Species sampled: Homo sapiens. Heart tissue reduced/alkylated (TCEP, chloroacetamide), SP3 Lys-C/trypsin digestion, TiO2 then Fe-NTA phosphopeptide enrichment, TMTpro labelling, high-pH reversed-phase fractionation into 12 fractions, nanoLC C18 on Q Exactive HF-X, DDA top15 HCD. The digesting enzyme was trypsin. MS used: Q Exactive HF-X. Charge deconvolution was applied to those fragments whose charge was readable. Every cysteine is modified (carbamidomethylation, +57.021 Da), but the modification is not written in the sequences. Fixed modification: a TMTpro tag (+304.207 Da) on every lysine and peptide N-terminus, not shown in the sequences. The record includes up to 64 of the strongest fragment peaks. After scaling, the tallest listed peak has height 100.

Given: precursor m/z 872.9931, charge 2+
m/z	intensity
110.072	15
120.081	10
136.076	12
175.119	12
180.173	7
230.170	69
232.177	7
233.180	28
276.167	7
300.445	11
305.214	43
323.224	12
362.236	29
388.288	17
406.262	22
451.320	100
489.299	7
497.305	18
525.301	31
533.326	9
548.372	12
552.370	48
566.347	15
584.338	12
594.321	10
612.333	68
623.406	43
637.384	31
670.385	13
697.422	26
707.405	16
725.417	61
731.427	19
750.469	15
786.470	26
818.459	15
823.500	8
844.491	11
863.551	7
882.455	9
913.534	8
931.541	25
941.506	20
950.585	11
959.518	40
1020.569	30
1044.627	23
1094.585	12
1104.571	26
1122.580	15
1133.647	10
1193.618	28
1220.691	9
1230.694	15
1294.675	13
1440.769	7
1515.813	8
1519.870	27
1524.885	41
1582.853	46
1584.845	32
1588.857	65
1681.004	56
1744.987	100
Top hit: GYSIFSYATK [secure, 99%]
Modifications: only the fixed ones
Precursor mass error: +1.4 ppm
Share of listed intensity explained: 54%
Bond coverage: 8 of 9
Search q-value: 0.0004
Protein match: C-reactive protein (CRP, P02741)
Protein positions: 66-75
Organism: Homo sapiens
Neutral mass: 1743.972 Da
Order not fixed by the main ion series: F5-S6
Fragment annotation: immonium F at 120.081, immonium Y at 136.076, intact tag at 305.214, b1 at 362.236, y1 at 451.320, a2 at 497.305, b2 at 525.301, y2 at 552.370, a3 at 584.338, b3-H2O at 594.321, b3 at 612.333, y3 at 623.406, a4 at 697.422, b4-H2O at 707.405, b4 at 725.417, y4 at 786.470, b6-H2O at 941.506, b6 at 959.518, y6 at 1020.569, a7 at 1094.585, b7-H2O at 1104.571, b7 at 1122.580, y7 at 1133.647, b8 at 1193.618, y8 at 1220.691, b9 at 1294.675, precursor at 1744.987